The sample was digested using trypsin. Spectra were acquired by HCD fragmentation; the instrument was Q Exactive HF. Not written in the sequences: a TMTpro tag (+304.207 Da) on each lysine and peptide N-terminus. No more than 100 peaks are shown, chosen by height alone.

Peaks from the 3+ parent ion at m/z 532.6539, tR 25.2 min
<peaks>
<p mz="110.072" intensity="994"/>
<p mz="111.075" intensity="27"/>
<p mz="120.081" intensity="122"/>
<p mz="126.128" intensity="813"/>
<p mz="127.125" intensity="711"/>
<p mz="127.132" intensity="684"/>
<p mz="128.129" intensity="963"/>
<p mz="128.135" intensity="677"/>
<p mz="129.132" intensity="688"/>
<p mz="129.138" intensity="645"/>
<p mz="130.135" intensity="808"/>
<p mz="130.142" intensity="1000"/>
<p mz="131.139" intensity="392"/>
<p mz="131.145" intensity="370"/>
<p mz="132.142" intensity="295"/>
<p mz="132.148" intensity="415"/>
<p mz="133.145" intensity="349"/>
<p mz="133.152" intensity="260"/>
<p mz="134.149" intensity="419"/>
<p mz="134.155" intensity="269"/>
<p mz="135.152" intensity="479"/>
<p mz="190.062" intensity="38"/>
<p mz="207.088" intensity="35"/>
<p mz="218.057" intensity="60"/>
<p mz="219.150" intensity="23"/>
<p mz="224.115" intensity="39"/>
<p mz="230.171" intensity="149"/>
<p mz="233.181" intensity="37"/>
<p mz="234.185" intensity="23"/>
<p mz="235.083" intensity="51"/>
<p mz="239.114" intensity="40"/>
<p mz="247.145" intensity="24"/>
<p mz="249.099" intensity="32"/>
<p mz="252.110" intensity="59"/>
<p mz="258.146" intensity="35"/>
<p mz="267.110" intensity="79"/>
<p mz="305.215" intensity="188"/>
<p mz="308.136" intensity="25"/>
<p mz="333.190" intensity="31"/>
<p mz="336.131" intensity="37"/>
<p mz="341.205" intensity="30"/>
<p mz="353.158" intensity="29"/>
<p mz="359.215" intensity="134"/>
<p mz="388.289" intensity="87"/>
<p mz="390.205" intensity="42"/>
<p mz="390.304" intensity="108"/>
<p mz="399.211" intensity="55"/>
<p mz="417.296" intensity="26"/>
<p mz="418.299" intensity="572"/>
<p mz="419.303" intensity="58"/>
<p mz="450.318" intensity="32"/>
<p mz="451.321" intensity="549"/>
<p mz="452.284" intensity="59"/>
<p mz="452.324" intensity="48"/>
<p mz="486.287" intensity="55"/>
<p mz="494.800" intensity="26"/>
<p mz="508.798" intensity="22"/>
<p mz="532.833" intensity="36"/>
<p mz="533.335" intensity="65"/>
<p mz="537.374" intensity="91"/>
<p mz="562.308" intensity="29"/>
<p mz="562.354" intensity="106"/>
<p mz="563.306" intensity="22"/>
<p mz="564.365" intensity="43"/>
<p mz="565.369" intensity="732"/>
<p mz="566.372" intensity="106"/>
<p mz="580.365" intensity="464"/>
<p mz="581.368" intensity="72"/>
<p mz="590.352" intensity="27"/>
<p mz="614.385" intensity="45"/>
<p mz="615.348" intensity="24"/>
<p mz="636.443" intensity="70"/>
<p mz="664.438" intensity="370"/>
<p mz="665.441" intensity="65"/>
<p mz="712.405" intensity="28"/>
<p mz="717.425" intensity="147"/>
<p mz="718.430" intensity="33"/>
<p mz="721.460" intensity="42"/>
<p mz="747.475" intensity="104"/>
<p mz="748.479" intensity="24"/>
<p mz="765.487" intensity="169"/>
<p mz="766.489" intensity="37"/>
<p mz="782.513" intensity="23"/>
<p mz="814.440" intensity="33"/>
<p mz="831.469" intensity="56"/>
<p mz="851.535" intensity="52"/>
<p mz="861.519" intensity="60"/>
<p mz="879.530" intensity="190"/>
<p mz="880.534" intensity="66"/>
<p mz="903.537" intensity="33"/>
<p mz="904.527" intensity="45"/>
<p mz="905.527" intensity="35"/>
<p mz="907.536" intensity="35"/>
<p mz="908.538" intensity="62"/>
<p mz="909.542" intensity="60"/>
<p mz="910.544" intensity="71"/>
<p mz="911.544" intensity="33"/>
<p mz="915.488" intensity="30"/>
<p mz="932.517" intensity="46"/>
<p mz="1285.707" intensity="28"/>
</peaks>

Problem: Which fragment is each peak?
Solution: 451.321: y1, 580.365: y2, 717.425: y3, 359.215: y3²⁺, 831.469: y4, 932.517: y5, 418.299: b1, 565.369: b2, 664.438: b3, 765.487: b4, 879.530: b5, 508.798: b6²⁺, 562.354: y2-H2O, 814.440: y4-NH3, 915.488: y5-NH3, 747.475: b4-H2O, 861.519: b5-H2O, 390.304: a1, 537.374: a2, 636.443: a3, 851.535: a5, 219.150: FV-CO internal, 224.115: NH-CO internal, 239.114: HE-CO internal, 247.145: FV internal, 249.099: HE-H2O internal, 252.110: NH internal, 267.110: HE internal, 353.158: TNH internal, 110.072: H immonium, 120.081: F immonium, 305.215: whole tag, 126.128: reporter ion, 127.125: reporter ion, 127.132: reporter ion, 128.129: reporter ion, 128.135: reporter ion, 129.132: reporter ion, 129.138: reporter ion, 130.135: reporter ion, 130.142: reporter ion, 131.139: reporter ion, 131.145: reporter ion, 132.142: reporter ion, 132.148: reporter ion, 133.145: reporter ion, 133.152: reporter ion, 134.149: reporter ion, 134.155: reporter ion, 135.152: reporter ion, 111.075: H immonium+i, 419.303: b1+i, 452.324: y1+i, 566.372: b2+i, 581.368: y2+i, 665.441: b3+i, 718.430: y3+i, 748.479: b4-H2O+i, 766.489: b4+i, 880.534: b5+i

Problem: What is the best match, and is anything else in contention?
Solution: LFVTNHEK (confident)

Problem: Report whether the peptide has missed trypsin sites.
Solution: Zero missed sites.